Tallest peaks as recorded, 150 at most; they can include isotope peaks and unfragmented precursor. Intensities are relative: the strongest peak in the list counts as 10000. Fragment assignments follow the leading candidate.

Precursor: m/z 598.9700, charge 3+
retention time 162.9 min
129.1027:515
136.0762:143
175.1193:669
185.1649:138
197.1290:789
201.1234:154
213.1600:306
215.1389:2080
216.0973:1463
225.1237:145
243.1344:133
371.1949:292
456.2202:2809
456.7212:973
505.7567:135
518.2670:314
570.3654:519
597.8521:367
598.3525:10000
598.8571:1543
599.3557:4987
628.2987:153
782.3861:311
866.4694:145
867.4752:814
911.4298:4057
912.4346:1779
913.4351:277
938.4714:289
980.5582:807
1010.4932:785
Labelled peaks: y1 = 175.1193; int(LV-CO) = 185.1649; int(VP) = 197.1290; int(SL) = 201.1234; int(LV) = 213.1600; a2 = 215.1389; b2-H2O = 225.1237; b2 = 243.1344; y7^2 = 456.2202; y7^2 M+1 = 456.7212; y8^2 = 505.7567; y5 = 628.2987; b9-H2O = 866.4694; y7 = 911.4298; y7 M+1 = 912.4346; y7 M+2 = 913.4351; y8 = 1010.4932
Assignment: ELADGSLVVPWNHAMR (prob. 0.90)
Mods: none
Chemical formula: C79H123N23O23S
Calculated mass: 1793.8883 Da
Mass error: -0.1 ppm
Matched intensity: 41%
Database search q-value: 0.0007
Protein match: HTH-type transcriptional regulator TrpI (PP_5259, Q88CC2)

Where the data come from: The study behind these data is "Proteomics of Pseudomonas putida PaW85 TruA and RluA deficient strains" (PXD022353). This sample is of Pseudomonas putida KT2440 origin. Sample details: strain: PaW85 (KT2440 isogenic); material: whole cells; genotype: truA deletion; medium: M9 glucose + casamino acids; time: mid-log phase. Proteins were cut into peptides with trypsin. The instrument used was LTQ Orbitrap XL.